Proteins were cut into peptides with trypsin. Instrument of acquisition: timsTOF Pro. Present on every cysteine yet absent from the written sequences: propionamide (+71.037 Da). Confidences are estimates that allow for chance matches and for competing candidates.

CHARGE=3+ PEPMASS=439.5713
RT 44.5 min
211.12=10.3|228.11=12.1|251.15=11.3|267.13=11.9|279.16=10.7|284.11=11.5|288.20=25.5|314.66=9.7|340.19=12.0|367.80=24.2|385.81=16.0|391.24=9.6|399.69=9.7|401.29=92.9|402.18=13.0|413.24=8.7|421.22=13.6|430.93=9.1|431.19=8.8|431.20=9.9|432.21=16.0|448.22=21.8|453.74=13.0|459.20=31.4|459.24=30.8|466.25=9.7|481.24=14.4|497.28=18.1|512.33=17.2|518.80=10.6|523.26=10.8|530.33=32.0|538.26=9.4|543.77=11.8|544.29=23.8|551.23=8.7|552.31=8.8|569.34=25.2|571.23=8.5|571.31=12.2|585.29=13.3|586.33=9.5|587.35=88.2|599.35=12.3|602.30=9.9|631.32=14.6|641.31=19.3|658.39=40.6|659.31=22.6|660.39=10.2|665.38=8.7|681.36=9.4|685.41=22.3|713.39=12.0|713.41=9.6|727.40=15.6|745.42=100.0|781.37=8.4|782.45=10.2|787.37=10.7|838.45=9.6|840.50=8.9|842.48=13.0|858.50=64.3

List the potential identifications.
GYTHLSAGELLR (0.99)

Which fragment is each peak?
* 288.20 = y2
* 401.29 = y3
* 530.33 = y4
* 587.35 = y5
* 658.39 = y6
* 745.42 = y7
* 858.50 = y8
* 459.20 = b4
* 659.31 = b6
* 787.37 = b8
* 512.33 = y4-H2O
* 569.34 = y5-H2O
* 727.40 = y7-H2O
* 840.50 = y8-H2O
* 641.31 = b6-H2O
* 431.20 = a4
* 413.24 = internal-GELL

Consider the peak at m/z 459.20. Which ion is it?
mz=459.20; ion=b4; description=the first 4 residues (GYTH), charge 1+

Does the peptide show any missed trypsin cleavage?
No.

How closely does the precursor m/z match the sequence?
Using the theoretical m/z of 439.5701, one obtains an error of +2.7 ppm.

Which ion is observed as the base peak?
m/z 745.42 represents y7, namely the last 7 residues (SAGELLR), charge 1+.